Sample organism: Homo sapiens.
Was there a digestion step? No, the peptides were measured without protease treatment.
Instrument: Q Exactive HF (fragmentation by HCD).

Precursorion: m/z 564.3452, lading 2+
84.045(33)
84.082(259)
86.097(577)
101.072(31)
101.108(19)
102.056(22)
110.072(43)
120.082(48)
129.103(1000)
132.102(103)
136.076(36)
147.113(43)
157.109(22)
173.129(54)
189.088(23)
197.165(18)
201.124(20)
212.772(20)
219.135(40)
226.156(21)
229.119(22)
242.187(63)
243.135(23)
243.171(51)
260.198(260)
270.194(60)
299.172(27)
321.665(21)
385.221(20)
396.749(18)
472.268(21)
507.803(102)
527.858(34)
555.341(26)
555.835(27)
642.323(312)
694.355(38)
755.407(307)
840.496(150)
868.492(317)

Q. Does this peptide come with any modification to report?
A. None to report.

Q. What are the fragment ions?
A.
84.05  E-H2O immonium
84.08  K-NH3 immonium
86.10  L/I immonium
101.07  Q immonium
101.11  K immonium
102.06  E immonium
132.10  y(1)
201.12  LD-CO internal
229.12  LD internal
242.19  y(2)-H2O
243.17  y(2)-NH3
260.20  y(2)
321.67  b(5)++
555.34  prec-H2O++
555.84  prec-NH3++
642.32  b(5)
755.41  b(6)
840.50  a(7)
868.49  b(7)

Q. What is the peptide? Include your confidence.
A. REQLDIIKI (0.99)

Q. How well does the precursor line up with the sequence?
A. The calculated m/z is 564.3428, so the error is +4.3 ppm.

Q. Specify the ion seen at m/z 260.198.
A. The ion y(2) accounts for m/z 260.198: the last 2 residues (KI), charge 1+.